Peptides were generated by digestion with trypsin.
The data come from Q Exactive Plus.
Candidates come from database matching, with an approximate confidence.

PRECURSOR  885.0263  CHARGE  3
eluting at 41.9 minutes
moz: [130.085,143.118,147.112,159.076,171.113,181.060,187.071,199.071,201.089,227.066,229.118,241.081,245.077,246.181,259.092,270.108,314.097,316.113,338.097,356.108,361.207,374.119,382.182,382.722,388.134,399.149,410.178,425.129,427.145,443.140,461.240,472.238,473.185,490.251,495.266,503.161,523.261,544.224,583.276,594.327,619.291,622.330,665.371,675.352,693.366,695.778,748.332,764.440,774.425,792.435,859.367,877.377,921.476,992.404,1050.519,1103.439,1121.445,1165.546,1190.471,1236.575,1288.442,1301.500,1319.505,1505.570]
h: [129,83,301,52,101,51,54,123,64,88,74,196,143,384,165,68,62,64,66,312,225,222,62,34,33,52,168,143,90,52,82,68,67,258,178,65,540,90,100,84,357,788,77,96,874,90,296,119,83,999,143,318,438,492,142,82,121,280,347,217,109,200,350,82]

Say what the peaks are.
y1-17: 130.085
int VA-28: 143.118
y1: 147.112
int DA-28: 159.076
int VA: 171.113
int DA: 187.071
int AE: 201.089
int ED-18: 227.066
int VE: 229.118
int EE-18: 241.081
int ED: 245.077
y2: 246.181
int EE: 259.092
int EDA: 316.113
int EED-18: 356.108
y3: 361.207
int EED: 374.119
a4: 382.182
int EEE: 388.134
b4: 410.178
b9^2+: 461.240
y4-18: 472.238
int VEED: 473.185
y4: 490.251
a5: 495.266
int EDEE: 503.161
b5: 523.261
b11^2+: 583.276
y5: 619.291
b6: 622.330
a7: 665.371
b7-18: 675.352
b7: 693.366
y12-98^2+: 695.778
y6: 748.332
a8: 764.440
b8-18: 774.425
b8: 792.435
y7-18: 859.367
y7: 877.377
b9: 921.476
y8: 992.404
b10: 1050.519
y9-18: 1103.439
y9: 1121.445
b11: 1165.546
y10-98: 1190.471
b12: 1236.575
y10: 1288.442
y11-98: 1319.505
y13-98: 1505.570

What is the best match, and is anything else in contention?
  SGQHLVAVEEDAES(ph)EDEEEEDVK: 0.99

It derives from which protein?
Nucleophosmin (NPM1, P06748), residues 112 to 134.